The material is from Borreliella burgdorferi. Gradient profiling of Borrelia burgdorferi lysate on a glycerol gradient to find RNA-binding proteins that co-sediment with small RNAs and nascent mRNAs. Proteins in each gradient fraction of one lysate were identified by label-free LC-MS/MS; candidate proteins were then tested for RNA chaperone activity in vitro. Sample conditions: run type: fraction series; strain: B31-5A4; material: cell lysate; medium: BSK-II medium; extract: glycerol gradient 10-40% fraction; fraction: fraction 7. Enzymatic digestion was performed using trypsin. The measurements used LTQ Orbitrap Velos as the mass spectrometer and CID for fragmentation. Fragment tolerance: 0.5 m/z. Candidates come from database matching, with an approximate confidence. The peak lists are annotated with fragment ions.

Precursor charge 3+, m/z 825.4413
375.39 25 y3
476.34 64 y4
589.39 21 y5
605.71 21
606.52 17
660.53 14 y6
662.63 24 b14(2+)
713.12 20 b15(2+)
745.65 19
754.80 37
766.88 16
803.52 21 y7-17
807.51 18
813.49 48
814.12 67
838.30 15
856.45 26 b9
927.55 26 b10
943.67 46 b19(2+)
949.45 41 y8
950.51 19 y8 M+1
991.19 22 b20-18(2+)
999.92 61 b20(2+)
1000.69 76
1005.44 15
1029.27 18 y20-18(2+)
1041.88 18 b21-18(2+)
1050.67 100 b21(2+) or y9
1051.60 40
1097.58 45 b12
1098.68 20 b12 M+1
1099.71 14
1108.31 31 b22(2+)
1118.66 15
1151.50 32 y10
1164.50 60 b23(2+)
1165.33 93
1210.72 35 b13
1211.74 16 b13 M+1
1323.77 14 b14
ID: SALQNAASIAGLLLTTEC(+57.02)AITDIK
ID confidence: high, 99%
Competing matches: none close
Mods: carbamidomethylation on C18 | Calculated monoisotopic mass: 2473.3098 Da | Precursor mass error: -3.1 ppm | Matched intensity: 62% | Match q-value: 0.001 | Order taken from the database: S1-I9, G11-L12, E17-C18